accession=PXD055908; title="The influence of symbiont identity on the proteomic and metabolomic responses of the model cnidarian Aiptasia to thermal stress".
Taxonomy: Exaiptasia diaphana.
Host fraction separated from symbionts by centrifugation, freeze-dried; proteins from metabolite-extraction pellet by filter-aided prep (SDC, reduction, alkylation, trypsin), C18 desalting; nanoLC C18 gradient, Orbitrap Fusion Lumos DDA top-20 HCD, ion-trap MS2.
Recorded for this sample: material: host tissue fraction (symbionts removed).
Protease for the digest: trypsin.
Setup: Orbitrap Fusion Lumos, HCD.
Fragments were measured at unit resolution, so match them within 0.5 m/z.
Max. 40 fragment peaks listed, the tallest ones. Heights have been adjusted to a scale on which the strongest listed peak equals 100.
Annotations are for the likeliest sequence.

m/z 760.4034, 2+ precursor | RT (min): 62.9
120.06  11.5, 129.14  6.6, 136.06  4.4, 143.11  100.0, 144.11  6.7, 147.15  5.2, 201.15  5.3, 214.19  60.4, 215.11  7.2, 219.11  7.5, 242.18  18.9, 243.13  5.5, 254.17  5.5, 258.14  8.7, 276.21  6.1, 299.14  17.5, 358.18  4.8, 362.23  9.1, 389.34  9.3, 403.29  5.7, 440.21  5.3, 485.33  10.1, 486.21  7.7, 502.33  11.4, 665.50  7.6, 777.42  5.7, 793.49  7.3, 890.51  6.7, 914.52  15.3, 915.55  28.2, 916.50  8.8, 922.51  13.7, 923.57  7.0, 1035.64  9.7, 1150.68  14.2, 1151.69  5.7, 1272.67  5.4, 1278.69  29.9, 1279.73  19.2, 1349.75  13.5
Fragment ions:
147.15: y1+
276.21: y2+
389.34: y3+
502.33: y4+
665.50: y5+
793.49: y6+
922.51: y7+
1035.64: y8+
1150.68: y9+
1278.69: y11+
1349.75: y12+
242.18: b2+
299.14: b3+
129.14: y1-H2O+
258.14: y2-H2O+
143.11: a1+
214.19: a2+
485.33: b5+ or y4-NH3+
136.06: imm. Y
923.57: y7+ M+1
1151.69: y9+ M+1
1279.73: y11+ M+1
Proposed sequence: [Carbamidomethyl]-LAGADIEQYLLEK
P(correct): 85%
Molecular formula: C68H110N16O23
Theoretical neutral mass: 1518.7930 Da
Mass error: -0.5 ppm
Cleavages seen: 12 of 12
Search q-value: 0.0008
Neutral mass: 1518.792 Da
Order taken from the database: none